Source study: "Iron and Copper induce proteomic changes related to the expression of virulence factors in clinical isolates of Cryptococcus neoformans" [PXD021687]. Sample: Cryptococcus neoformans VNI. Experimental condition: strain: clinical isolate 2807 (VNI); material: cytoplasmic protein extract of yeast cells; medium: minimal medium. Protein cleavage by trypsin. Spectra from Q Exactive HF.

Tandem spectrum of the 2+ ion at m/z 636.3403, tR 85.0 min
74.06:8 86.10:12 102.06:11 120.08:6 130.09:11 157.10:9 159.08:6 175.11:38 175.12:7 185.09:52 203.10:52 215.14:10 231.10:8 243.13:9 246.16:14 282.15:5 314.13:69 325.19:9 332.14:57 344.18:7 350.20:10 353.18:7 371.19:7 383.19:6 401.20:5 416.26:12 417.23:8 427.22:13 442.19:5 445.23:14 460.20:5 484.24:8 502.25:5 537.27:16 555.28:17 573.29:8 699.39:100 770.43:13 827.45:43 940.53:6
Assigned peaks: 175.12: y1, 246.16: y2, 416.26: y4, 699.39: y6, 350.20: y6(2+), 770.43: y7, 827.45: y8, 940.53: y9, 203.10: b2, 332.14: b3, 445.23: b4, 502.25: b5, 573.29: b6, 185.09: b2-H2O, 314.13: b3-H2O, 427.22: b4-H2O, 484.24: b5-H2O, 555.28: b6-H2O, 74.06: a1, 175.11: a2, 417.23: a4, 215.14: int(EL-CO), 231.10: int(TE), 243.13: int(EL), 344.18: int(TEL), 371.19: int(ELGA), 401.20: int(TELG), 86.10: immonium L/I, 102.06: immonium E
Ranking:
* TTELGAPWGLAR, 99%
Modified residues: none; Formula: C57H90N16O17; Monoisotopic mass: 1270.6670 Da; Precursor error: -0.7 ppm; Taxon: Cryptococcus neoformans; Measured neutral mass: 1270.666 Da; Order taken from the database: P7-W8, G9-L10